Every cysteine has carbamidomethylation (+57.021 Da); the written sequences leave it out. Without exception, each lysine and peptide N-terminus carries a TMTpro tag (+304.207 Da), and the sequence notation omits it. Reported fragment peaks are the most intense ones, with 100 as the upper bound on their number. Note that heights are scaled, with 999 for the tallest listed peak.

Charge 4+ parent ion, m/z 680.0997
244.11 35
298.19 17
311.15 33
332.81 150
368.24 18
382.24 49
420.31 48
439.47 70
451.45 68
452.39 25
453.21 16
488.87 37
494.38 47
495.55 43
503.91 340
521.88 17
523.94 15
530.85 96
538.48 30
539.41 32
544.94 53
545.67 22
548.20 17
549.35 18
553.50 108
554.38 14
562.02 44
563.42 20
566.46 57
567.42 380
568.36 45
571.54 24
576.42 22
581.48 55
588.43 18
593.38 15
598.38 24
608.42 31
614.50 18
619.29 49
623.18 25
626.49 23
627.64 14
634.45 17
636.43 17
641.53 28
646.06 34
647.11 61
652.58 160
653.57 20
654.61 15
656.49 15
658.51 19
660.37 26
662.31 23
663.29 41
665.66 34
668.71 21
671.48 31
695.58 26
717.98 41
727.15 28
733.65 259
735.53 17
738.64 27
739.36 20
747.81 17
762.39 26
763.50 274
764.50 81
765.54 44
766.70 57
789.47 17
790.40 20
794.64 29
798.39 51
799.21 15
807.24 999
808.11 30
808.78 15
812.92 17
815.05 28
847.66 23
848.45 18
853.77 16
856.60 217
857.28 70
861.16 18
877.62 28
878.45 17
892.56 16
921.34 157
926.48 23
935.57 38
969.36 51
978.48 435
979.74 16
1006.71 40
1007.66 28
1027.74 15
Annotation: 790.40 (y6); 733.65 (y12++); 807.24 (y13++); 856.60 (y14++); 921.34 (y15++); 978.48 (y16++); 652.58 (y16+++); 420.31 (b1); 567.42 (b2); 332.81 (b3++); 763.50 (b4); 877.62 (b5); 503.91 (b6++); 553.50 (b7++); 568.36 (b2 M+1); 764.50 (b4 M+1); 878.45 (b5 M+1)
Possible peptides:
* DFPVNEVFTQFLADNHHQVR (99%)
Modified residues: only the fixed ones
Chemical formula: C117[13C]7H182N32[15N]2O35
Theoretical neutral mass: 2716.3682 Da
Cleavages seen: 9 of 19
From protein: Serine-protein kinase ATM (ATM, Q13315)
Residues: 1067-1086
Taxon: Homo sapiens
Neutral mass: 2716.370 Da
Order not fixed by the main ion series: T9-D14, N15-R20

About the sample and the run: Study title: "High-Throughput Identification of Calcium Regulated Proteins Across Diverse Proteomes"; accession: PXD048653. Sample origin: Homo sapiens. Sample details: strain: HEK293T; material: cell lysate, soluble fraction after heating; treatment: thermal gradient 42-62 °C (PISA). The protease used was trypsin. Recorded with CID fragmentation (instrument: Orbitrap Eclipse). Expect fragment mass errors of up to 0.5 m/z.